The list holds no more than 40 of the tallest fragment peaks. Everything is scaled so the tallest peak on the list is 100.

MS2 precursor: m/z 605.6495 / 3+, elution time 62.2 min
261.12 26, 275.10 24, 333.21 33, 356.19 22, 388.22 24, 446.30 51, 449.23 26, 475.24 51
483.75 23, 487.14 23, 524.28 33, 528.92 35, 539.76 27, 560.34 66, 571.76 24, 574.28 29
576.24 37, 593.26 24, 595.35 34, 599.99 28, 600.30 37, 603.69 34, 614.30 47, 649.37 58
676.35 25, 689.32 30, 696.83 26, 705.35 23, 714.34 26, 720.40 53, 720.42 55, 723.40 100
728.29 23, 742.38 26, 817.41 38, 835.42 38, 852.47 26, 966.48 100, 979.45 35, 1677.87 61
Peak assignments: y3 333.21; y4 446.30; y5 560.34; y6 723.40; y8 966.48; y8²⁺ 483.75; b5 649.37; b6 720.40; y8-NH3²⁺ 475.24; y9-NH3²⁺ 539.76; y12-NH3²⁺ 705.35
Peptide candidates:
1. FKLPYAEDQYNIVSK, very high
Precursor error: +0.9 ppm | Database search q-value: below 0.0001 | From protein: Phosphoribosylformylglycinamidine synthase (purL, A5FAQ1) | Species: Flavobacterium johnsoniae | Measured neutral mass: 1813.927 Da

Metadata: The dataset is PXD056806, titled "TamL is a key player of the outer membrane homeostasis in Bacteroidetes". This sample is of Flavobacterium johnsoniae origin. Experimental condition: medium: CYE medium. Digestion: trypsin. Spectrometer: timsTOF Pro.